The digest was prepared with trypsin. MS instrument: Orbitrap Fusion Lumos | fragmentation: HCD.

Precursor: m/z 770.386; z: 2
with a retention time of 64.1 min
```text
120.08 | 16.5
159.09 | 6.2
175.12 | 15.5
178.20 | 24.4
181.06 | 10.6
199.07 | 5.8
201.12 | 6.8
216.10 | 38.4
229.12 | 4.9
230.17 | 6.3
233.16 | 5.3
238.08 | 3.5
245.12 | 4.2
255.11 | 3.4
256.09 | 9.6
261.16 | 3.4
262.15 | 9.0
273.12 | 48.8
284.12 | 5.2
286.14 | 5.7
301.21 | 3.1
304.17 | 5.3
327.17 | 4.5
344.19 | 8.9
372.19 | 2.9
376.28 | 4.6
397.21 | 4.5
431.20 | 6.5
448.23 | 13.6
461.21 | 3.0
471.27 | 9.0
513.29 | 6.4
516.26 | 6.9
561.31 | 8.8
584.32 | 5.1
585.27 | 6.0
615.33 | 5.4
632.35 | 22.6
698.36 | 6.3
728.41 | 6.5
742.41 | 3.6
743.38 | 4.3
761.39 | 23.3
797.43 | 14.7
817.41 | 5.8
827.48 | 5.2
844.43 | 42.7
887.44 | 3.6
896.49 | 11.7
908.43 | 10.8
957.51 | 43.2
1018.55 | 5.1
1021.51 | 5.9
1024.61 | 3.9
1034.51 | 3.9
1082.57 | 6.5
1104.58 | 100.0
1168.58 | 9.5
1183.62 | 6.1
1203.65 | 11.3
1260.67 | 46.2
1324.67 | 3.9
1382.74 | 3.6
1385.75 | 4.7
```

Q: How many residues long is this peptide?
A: The peptide has 13 residues.

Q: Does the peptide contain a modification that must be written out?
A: Yes, the peptide bears oxidation on M7.

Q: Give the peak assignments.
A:
mz,ion
175.12,y1
262.15,y2
448.23,y3
561.31,y4
761.39,y6
1021.51,y8
1168.58,y9
1324.67,y11
216.10,b2
273.12,b3
372.19,b4
431.20,y3-NH3
615.33,y5-NH3
743.38,y6-H2O
844.43,y7-CH4SO
957.51,y8-CH4SO
1104.58,y9-CH4SO
1203.65,y10-CH4SO
1260.67,y11-CH4SO
199.07,b2-NH3
255.11,b3-H2O
256.09,b3-NH3
245.12,a3
344.19,a4
304.17,int GVF
461.21,int LM[Oxidation]EA
120.08,F immonium
159.09,W immonium

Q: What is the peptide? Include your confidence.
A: SQGVFLM[Oxidation]EAIWSR
Certainty: 0.99

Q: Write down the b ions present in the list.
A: b2, b3 and b4.

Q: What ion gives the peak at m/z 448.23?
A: m/z 448.23 is assigned as y3, that is, the last 3 residues (WSR), charge 1+.

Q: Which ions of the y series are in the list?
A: y1, y2, y3, y4, y6, y8, y9 and y11.

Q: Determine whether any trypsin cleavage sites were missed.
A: No.